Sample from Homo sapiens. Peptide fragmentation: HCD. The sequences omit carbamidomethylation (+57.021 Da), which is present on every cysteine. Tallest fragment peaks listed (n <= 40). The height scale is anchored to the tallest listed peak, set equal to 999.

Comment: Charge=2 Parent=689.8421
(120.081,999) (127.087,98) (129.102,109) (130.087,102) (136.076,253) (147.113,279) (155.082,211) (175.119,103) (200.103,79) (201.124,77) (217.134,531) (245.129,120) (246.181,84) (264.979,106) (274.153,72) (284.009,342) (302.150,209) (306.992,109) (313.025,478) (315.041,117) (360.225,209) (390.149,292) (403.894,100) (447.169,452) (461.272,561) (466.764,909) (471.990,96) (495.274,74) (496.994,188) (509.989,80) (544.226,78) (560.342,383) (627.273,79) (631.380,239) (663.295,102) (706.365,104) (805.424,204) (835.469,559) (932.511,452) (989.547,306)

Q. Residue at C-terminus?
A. K (lysine).

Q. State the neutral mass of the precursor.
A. Mass (neutral) 1377.670 Da, computed as (m/z − 1.00728) × 2.

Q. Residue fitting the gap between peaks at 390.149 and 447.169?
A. The gap comes to 57.020. The residue that fits is glycine (G), residue mass 57.021.

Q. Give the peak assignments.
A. y1+ at 147.113 | y2+ at 246.181 | y3+ at 360.225 | y4+ at 461.272 | y5+ at 560.342 | y6+ at 631.380 | y8+ at 835.469 | y9+ at 932.511 | y9++ at 466.764 | y10+ at 989.547 | y10++ at 495.274 | b3+ at 390.149 | b4+ at 447.169 | b5+ at 544.226 | y1-H2O+ at 129.102 | y1-NH3+ at 130.087 | int(GP-CO) at 127.087 | int(GP) at 155.082 | int(VT) at 201.124 | int(PF-CO) at 217.134 | int(PF) at 245.129 | int(FGP) at 302.150 | immonium F at 120.081

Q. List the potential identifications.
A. [-17.0265]-QMFGPFGAVTNVK (99%)